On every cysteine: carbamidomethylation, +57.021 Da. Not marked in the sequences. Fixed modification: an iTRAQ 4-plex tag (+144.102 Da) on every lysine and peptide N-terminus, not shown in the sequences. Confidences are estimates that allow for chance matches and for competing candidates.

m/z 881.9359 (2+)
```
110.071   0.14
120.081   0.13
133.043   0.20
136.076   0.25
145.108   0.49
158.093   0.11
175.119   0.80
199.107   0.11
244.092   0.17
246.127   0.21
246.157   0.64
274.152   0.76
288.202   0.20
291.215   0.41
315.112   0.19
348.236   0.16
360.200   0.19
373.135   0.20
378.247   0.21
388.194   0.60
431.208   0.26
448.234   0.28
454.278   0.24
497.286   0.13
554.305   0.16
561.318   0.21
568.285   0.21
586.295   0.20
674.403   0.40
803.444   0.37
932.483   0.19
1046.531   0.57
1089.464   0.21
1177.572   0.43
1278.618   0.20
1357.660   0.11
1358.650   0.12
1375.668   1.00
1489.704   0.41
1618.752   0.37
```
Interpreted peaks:
m/z 175.12: y1 +R
m/z 288.20: y2 +L
m/z 448.23: y3 +C
m/z 561.32: y4 +I
m/z 674.40: y5 +L
m/z 803.44: y6 +E
m/z 932.48: y7 +E
m/z 1046.53: y8 +N
m/z 1177.57: y9 +M
m/z 1278.62: y10 +T
m/z 1375.67: y11 +P
m/z 1489.70: y12 +N
m/z 274.15: b1 +E
m/z 388.19: b2 +N
m/z 586.30: b4 +PT
m/z 1089.46: b8
m/z 158.09: y1-NH3
m/z 431.21: y3-NH3
m/z 1357.66: y11-H2O
m/z 1358.65: y11-NH3
m/z 568.29: b4-H2O
m/z 246.16: a1
m/z 360.20: a2
m/z 199.11: internal PT
m/z 244.09: internal NE
m/z 373.14: internal NEE
m/z 133.04: imm C(cam)
m/z 145.11: intact tag
Top hit: ENPTMNEELICLR [99%]
Elemental formula: C70[13C]3H123N20[15N]O25S2
Calculated mass: 1761.8511 Da
Precursor mass error: +3.5 ppm
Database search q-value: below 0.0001
Source protein: Dynein axonemal heavy chain 1 (Dnah1, E9Q8T7)
Location: 1756-1768
Order not fixed by the main ion series: none

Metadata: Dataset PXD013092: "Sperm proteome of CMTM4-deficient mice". Source organism: Mus musculus. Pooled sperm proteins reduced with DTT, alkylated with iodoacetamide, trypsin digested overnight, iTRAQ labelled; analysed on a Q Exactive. Conditions of this sample: material: sperm; itraq mix: Cmtm4 knockout and wild type. Proteins were subjected to digestion with trypsin. Spectra were acquired on Q Exactive.